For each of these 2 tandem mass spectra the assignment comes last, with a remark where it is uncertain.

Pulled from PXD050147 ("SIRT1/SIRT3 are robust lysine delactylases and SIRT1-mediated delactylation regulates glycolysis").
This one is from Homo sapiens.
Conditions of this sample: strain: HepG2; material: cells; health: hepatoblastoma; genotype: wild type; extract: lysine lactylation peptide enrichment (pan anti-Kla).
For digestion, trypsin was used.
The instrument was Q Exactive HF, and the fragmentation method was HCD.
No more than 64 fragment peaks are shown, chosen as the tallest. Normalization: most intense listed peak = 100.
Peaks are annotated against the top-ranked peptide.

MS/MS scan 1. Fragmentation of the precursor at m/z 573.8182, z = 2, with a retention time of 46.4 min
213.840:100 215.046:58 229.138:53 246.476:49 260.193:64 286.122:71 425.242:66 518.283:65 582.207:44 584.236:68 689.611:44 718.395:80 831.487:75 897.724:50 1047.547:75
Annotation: y2 = 260.193, y4 = 518.283, y5 = 718.395, y6 = 831.487, y8 = 1047.547
Hits:
1. VSELK[Lactyl]EELK (75%)
Measured neutral mass: 1145.622 Da

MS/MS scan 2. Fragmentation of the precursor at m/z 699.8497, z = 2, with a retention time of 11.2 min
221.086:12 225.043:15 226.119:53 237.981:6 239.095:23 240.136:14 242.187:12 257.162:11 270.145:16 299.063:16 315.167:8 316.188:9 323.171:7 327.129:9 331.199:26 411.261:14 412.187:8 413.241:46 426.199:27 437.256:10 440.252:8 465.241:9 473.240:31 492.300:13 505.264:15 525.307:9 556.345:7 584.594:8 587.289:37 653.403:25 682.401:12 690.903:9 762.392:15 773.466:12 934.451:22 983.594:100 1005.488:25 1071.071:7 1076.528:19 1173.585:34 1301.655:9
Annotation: b3 = 226.119, internal-APA = 240.136, y2-H2O = 257.162, b4 = 323.171, internal-PAAGD = 412.187, a6 = 437.256, b6 = 465.241, y4 = 505.264, y11 2+ = 587.289, y6 = 762.392, y8 = 934.451, y9 = 1005.488, y10 = 1076.528, y11 = 1173.585, y13 = 1301.655
Hits:
1. PGAPAAGDGK[Lactyl]TEQK (90%)
Monoisotopic mass: 1397.6787 Da | From protein: Heterogeneous nuclear ribonucleoprotein U (HNRNPU, Q00839) | Measured neutral mass: 1397.685 Da